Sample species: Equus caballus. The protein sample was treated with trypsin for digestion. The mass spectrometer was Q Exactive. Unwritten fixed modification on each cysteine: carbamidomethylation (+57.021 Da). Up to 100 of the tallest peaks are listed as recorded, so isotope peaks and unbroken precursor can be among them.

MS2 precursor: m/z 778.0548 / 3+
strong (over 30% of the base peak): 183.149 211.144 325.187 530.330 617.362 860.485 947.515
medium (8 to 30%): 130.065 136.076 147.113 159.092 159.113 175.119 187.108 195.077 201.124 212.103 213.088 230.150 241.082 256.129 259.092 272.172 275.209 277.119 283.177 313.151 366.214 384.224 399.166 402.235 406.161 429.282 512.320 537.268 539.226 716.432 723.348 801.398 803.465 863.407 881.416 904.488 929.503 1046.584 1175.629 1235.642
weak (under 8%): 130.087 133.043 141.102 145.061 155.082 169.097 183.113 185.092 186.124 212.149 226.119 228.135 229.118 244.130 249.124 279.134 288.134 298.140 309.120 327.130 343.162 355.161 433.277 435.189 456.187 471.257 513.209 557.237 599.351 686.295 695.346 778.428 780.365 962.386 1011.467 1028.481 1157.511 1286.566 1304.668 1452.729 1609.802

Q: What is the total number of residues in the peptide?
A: 22 amino acid residues.

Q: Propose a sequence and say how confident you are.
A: PINPDWGTFEEVSGSVSPGTKK, secure

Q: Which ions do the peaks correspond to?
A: {"130.09": "y1-NH3", "145.06": "internal SG", "147.11": "y1", "155.08": "internal PG", "159.09": "immonium W", "159.11": "internal VS-CO", "169.10": "internal VS-H2O", "183.15": "a2", "185.09": "internal SP", "187.11": "internal VS", "201.12": "internal EV-CO", "211.14": "b2", "212.10": "internal NP", "212.15": "b2 13C", "213.09": "internal PD", "226.12": "internal VSG-H2O", "228.14": "internal IN", "229.12": "internal EV", "230.15": "internal TK", "241.08": "internal EE-H2O", "244.13": "internal VSG", "249.12": "internal TF", "256.13": "internal PGT", "259.09": "internal EE", "275.21": "y2", "277.12": "internal FE", "325.19": "b3", "327.13": "internal NPD", "343.16": "internal SPGT", "384.22": "internal PGTK", "399.17": "internal PDW", "402.24": "y8++", "406.16": "internal FEE", "433.28": "y4", "435.19": "internal GTFE", "456.19": "internal PDWG", "512.32": "y5-H2O", "513.21": "internal NPDW", "530.33": "y5", "537.27": "b5", "557.24": "internal PDWGT", "599.35": "y6-H2O", "617.36": "y6", "716.43": "y7", "723.35": "b6", "780.37": "b7", "803.47": "y8", "860.49": "y9", "863.41": "b8-H2O", "881.42": "b8", "929.50": "y10-H2O", "947.52": "y10", "1011.47": "b9-NH3", "1028.48": "b9", "1046.58": "y11", "1175.63": "y12", "1286.57": "b11", "1304.67": "y13", "1609.80": "y16"}

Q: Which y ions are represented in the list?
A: y1, y2, y4, y5, y6, y7, y8, y9, y10, y11, y12, y13 and y16.